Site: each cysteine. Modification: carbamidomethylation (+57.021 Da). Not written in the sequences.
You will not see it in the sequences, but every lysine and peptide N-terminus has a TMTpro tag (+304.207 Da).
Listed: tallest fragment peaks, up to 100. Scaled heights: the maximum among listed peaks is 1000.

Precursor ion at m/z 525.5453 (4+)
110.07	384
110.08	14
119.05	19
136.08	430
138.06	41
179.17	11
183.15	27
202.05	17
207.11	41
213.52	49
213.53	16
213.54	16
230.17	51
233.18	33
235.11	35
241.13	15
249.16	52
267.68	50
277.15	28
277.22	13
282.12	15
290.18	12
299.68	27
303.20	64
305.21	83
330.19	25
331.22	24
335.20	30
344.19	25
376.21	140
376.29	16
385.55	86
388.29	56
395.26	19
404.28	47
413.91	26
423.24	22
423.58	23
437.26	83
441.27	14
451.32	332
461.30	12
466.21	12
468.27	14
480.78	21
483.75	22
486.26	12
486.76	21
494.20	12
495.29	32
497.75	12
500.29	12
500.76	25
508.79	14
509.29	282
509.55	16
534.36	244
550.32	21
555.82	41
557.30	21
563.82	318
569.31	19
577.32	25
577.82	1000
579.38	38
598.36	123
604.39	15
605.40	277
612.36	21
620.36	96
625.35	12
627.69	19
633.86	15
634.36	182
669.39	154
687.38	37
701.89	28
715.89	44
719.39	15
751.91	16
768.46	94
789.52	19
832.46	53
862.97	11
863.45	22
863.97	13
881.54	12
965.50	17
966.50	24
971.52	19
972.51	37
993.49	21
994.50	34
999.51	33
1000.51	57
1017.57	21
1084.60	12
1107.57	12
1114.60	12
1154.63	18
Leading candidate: VTRPDSGHLYAM[+15.9949]K, confident, 99%
PTMs: oxidation on M12 | Chemical formula: C80[13C]14H153N21[15N]4O26S | Calculated monoisotopic mass: 2098.1490 Da | Protein: Ribosomal protein S6 kinase alpha-1 (RPS6KA1, Q15418) | Species: Homo sapiens | Neutral mass: 2098.152 Da
Annotated peaks: 110.07 imm(H), 136.08 imm(Y), 207.11 internal YA-CO, 235.11 internal YA, 249.16 internal LY-CO, 267.68 y2-CH4SO++, 277.15 internal LY, 282.12 internal SGH, 299.68 y2++, 303.20 y3-CH4SO++, 305.21 whole tag, 331.22 b3++, 335.20 y3++, 376.29 a1, 385.55 b8+++, 404.28 b1, 423.24 b9+++, 423.58 b9+++ 13C, 437.26 b5++, 451.32 y1, 480.78 b6++, 494.20 internal PDSGH, 500.29 b7-H2O++, 509.29 b7++, 509.55 parent-CH4SO++++, 534.36 y2-CH4SO, 569.31 b8-NH3++, 577.82 b8++, 598.36 y2, 605.40 y3-CH4SO, 625.35 b9-H2O++, 634.36 b9++, 669.39 y3, 715.89 b10++, 768.46 y4-CH4SO, 832.46 y4, 881.54 y5-CH4SO, 1017.57 b7, 1154.63 b8

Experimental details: organism=Homo sapiens. The sample: material: cells; health: childhood B cell precursor acute lymphoblastic leukemia; extract: soluble protein after heat treatment; fraction: 57. Digestion: trypsin. MS instrument: Q Exactive HF | fragmentation: HCD.